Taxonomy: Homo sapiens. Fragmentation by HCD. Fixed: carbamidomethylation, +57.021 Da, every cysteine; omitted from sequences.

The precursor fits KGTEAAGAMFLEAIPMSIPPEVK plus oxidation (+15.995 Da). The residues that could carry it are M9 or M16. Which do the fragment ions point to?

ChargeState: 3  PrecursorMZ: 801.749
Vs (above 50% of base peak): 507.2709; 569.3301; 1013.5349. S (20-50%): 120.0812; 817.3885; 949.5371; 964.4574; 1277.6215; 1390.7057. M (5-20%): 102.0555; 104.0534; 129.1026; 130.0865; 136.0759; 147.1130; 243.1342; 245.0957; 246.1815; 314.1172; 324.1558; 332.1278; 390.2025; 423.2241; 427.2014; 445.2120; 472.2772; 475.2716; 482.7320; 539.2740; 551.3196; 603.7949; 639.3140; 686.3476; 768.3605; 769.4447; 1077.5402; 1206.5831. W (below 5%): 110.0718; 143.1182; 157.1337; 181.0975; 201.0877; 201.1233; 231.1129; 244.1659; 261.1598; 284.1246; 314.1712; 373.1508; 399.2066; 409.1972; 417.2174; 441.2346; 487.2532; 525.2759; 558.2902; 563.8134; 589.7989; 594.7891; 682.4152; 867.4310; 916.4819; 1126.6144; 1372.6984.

What is seen for y9²⁺ at 507.2709, b10 at 964.4574 and y9 at 1013.5349 fits M16 and does not fit M9. Position of the modification: M16. Written out: KGTEAAGAMFLEAIPM(ox)SIPPEVK.

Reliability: 99%
What each peak is: imm. E 102.0555, imm. M 104.0534, imm. F 120.0812, y1-H2O 129.1026, y1-NH3 130.0865, y1 147.1130, int. EA 201.0877, int. SI 201.1233, int. LE 243.1342, int. PM(ox) 245.0957, y2 246.1815, int. FL 261.1598, int. PM(ox)S-H2O 314.1172, int. LEA 314.1712, int. PPE 324.1558, int. PM(ox)S 332.1278, int. FLE 390.2025, b9²⁺ 409.1972, int. PPEV 423.2241, int. IPM(ox)S 445.2120, y4 472.2772, y9-CH4SO²⁺ 475.2716, b10²⁺ 482.7320, b5 487.2532, y9²⁺ 507.2709, b11²⁺ 539.2740, y5-H2O 551.3196, b6 558.2902, y10²⁺ 563.8134, y5 569.3301, b12-H2O²⁺ 594.7891, b12²⁺ 603.7949, b13²⁺ 639.3140, y6 682.4152, b8 686.3476, y7 769.4447, b9 817.3885, y8 916.4819, y9-CH4SO 949.5371, b10 964.4574, y9 1013.5349, b11 1077.5402, y10 1126.6144, b12 1206.5831, b13 1277.6215, b14-H2O 1372.6984, b14 1390.7057